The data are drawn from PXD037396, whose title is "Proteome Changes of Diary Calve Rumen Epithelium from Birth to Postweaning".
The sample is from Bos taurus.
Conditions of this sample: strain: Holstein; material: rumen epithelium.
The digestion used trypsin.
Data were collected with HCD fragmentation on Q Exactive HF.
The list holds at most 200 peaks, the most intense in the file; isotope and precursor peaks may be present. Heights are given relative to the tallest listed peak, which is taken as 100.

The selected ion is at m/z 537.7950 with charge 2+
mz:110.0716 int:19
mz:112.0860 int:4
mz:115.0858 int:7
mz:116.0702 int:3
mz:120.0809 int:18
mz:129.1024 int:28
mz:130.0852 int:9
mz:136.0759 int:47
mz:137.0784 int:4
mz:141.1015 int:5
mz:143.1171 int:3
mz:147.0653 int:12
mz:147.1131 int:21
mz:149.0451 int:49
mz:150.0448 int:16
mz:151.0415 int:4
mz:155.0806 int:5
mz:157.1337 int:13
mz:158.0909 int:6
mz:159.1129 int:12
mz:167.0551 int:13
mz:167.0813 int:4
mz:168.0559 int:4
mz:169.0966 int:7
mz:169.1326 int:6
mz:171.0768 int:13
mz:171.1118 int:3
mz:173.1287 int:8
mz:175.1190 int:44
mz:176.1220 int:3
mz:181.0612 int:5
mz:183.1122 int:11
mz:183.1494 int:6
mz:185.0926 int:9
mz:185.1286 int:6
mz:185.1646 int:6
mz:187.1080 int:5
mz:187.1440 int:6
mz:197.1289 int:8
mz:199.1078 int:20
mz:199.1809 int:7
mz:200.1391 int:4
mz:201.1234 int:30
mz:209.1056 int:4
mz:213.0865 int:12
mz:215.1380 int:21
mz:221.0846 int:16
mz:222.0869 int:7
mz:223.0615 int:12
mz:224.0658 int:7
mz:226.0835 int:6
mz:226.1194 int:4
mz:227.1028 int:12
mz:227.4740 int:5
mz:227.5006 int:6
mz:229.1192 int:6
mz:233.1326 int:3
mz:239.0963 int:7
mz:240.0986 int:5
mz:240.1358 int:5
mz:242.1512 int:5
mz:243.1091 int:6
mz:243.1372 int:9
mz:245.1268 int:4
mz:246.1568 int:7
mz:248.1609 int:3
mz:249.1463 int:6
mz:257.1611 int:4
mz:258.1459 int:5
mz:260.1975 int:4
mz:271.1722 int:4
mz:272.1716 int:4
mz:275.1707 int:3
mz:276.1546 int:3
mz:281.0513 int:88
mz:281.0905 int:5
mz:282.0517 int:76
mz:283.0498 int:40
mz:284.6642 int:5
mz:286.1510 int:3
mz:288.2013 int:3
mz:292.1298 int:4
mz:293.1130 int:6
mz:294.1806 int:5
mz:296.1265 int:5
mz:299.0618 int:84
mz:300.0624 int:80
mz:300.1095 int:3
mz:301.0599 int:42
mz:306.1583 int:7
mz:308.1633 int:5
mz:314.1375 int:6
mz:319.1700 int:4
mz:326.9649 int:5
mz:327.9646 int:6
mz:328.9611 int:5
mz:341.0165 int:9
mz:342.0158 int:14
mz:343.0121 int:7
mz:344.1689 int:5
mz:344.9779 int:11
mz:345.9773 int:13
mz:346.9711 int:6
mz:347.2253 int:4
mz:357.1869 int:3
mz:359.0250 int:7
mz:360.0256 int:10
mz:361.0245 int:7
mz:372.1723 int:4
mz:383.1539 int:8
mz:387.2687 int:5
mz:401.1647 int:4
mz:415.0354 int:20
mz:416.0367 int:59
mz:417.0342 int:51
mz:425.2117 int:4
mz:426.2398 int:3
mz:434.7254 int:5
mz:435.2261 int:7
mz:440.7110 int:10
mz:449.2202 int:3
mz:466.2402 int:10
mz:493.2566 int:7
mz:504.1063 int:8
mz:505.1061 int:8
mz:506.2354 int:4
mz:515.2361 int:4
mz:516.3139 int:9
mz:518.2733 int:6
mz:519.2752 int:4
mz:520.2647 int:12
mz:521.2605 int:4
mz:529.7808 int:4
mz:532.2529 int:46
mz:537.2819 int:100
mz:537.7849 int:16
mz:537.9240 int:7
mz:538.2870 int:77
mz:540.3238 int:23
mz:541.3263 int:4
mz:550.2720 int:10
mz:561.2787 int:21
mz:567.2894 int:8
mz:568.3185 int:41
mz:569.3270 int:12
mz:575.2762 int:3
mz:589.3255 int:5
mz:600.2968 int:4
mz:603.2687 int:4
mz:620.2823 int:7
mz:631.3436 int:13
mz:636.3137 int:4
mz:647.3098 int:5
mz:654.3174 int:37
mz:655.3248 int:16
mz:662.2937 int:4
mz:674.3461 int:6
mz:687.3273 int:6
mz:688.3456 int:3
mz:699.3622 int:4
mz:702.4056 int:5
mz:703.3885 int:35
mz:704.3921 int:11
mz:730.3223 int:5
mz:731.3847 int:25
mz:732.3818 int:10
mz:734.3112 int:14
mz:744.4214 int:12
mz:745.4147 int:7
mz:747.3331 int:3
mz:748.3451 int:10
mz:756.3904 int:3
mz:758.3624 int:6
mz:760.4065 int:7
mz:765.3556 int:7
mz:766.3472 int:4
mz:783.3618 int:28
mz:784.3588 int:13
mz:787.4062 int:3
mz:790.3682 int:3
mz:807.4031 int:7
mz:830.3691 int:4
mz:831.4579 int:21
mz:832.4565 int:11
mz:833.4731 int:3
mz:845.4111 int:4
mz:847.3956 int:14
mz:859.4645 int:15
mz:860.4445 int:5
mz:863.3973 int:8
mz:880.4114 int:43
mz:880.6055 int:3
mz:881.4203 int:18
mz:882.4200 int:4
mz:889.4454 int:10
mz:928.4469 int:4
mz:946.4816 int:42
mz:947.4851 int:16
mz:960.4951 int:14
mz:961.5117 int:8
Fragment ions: 175.1190: y1 +R, 387.2687: y3 +LV, 516.3139: y4 +E, 631.3436: y5 +D, 744.4214: y6 +I, 859.4645: y7 +D, 946.4816: y8 +S, 158.0909: y1-NH3, 257.1611: y2-NH3, 199.1078: b2-NH3, 314.1375: b3-NH3, 426.2398: b4-H2O, 112.0860: immonium R-NH3, 176.1220: y1+i, 947.4851: y8+i
Likeliest peptide: KSDIDELVR [highly likely, 90%]
PTMs: none
Precursor error: +3.5 ppm
Intensity explained: 8%
Bonds covered: 7 of 8
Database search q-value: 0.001
Residues the ladder does not order: L7-V8